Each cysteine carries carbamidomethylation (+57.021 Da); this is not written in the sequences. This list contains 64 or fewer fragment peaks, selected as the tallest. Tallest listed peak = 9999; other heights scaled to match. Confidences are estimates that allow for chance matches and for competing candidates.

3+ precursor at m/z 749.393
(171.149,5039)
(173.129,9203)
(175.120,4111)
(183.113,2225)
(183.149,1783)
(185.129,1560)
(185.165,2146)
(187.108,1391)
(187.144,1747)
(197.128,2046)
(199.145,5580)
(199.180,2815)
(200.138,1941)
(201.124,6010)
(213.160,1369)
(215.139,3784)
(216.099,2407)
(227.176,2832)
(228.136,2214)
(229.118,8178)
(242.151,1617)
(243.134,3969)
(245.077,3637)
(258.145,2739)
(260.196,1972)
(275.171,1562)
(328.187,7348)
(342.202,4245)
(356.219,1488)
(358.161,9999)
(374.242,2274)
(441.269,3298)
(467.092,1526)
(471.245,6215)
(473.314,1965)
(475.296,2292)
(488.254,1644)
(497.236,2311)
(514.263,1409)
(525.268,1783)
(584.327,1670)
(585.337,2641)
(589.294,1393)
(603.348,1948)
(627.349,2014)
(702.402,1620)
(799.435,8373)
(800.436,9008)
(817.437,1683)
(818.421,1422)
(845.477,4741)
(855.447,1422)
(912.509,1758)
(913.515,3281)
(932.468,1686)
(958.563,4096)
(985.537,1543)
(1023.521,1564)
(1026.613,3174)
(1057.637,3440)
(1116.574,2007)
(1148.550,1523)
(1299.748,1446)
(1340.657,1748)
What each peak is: 175.120 -> y1 | 985.537 -> y8 | 1116.574 -> y9 | 1340.657 -> y11 | 1023.521 -> y18(2+) | 201.124 -> b2 | 258.145 -> b3 | 183.113 -> b2-H2O | 173.129 -> a2
Sequences that fit:
#1 TVGYTTAIVSHMVLNNEIQR, 90%
Mods: none
Chemical formula: C97H160N28O31S
Bonds covered: 6 of 19
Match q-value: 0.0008
From protein: Saccharopine dehydrogenase (aass-1, U4PFH6)
Residues: 900-919
Precursor neutral mass: 2245.157 Da

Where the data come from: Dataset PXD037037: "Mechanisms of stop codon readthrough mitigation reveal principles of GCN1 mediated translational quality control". The study covers Caenorhabditis elegans and Homo sapiens. Protein cleavage by trypsin. The instrument in this experiment was Q Exactive HF; ions were fragmented by HCD.